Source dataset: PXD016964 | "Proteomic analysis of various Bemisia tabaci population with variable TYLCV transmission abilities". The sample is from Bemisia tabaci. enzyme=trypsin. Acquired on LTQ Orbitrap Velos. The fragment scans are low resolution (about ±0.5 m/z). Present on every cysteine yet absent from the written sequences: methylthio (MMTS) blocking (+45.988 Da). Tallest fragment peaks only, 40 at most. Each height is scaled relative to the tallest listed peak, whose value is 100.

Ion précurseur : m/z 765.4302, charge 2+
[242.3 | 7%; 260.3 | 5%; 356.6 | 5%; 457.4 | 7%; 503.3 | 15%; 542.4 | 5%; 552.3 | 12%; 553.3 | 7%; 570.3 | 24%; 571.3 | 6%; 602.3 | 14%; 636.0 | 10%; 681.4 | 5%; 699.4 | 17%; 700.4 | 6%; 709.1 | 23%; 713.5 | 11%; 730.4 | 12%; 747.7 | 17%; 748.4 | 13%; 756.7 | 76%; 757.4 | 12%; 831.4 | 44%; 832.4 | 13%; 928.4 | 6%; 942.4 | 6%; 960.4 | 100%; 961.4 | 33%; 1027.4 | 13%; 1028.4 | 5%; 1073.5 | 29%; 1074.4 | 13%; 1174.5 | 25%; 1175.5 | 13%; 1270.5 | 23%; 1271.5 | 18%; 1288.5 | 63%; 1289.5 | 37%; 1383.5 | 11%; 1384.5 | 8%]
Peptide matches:
1) LKNTIETQVNEIK - secure, 99%
Modified residues: none; Calculated monoisotopic mass: 1528.8461 Da; Precursor mass error: -0.1 ppm; Share of listed intensity explained: 91%; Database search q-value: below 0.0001; From protein: Complexin (BEMITA_LOCUS13787, A0A9P0ANU6); Protein positions: 275-287
Fragment assignments:
260.3,y2
356.6,y6-H2O(2+)
457.4,b4
503.3,y4
542.4,a5
552.3,b5-H2O
570.3,b5
571.3,b5+i
602.3,y5
636.0,b11(2+) or y11-H2O(2+)
681.4,b6-H2O
699.4,b6
700.4,b6+i
709.1,y12(2+)
730.4,y6
756.7,precursor-H2O(2+)
831.4,y7
832.4,y7+i
928.4,b8
942.4,y8-H2O
960.4,y8
961.4,y8+i
1027.4,b9
1028.4,b9+i
1073.5,y9
1074.4,y9+i
1174.5,y10
1175.5,y10+i
1270.5,b11
1271.5,b11+i
1288.5,y11
1289.5,y11+i
1383.5,b12
1384.5,b12+i